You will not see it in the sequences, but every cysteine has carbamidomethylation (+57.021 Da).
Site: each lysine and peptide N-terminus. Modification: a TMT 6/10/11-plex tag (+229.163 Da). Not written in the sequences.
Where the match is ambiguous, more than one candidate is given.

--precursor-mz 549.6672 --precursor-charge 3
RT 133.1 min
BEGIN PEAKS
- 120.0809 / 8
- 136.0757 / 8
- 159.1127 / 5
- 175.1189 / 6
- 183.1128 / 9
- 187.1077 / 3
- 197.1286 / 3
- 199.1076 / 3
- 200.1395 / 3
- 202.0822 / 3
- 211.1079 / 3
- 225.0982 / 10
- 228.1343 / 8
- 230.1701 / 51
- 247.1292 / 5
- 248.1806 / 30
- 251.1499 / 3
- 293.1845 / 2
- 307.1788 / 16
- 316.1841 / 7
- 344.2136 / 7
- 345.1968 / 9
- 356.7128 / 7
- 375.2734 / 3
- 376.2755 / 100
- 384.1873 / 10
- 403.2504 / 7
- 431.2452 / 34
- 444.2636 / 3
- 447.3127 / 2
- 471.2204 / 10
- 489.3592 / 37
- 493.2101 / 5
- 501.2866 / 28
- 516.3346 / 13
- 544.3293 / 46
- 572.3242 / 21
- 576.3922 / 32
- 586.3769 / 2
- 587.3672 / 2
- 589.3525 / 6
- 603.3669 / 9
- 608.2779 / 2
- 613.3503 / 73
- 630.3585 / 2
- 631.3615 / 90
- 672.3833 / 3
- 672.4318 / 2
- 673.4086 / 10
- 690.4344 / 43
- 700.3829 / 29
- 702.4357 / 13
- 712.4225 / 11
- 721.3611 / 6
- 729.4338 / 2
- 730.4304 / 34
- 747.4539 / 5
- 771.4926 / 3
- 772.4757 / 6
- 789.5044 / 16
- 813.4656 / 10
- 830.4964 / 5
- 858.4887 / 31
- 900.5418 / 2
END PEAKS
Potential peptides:
1. GGSISVQVNSIK: 99%
Molecular formula: C66[13C]8H129N17[15N]2O22
Monoisotopic mass: 1645.9769 Da
Share of listed intensity explained: 71%
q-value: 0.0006
Protein: Nucleolar and coiled-body phosphoprotein 1 (NOLC1, Q14978)
Position in protein: 684-695
Protein's organism: Homo sapiens
Observed mass: 1645.980 Da
Fragment assignments: 159.1127 = SV-CO internal, 187.1077 = SV internal, 200.1395 = VQ-CO internal, 202.0822 = NS internal, 228.1343 = VQ internal, 230.1701 = whole tag, 344.2136 = b2, 376.2755 = y1, 403.2504 = a3, 431.2452 = b3, 489.3592 = y2, 516.3346 = a4, 544.3293 = b4, 576.3922 = y3, 603.3669 = a5, 613.3503 = b5-H2O, 631.3615 = b5, 673.4086 = y4-NH3, 690.4344 = y4, 702.4357 = a6, 712.4225 = b6-H2O, 730.4304 = b6, 771.4926 = y5-H2O, 772.4757 = y5-NH3, 789.5044 = y5, 830.4964 = a7, 858.4887 = b7, 900.5418 = y6-NH3

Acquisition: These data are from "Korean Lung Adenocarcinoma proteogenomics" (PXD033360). Species sampled: Homo sapiens. Sample conditions: material: lung tissue; clinical group: never-smoker lung adenocarcinoma without EGFR or ALK alteration; extract: tryptic peptides, high-pH reversed-phase fraction, global proteome; fraction: 9. The protease here was trypsin. Mass spectrometer Q Exactive, fragmentation HCD.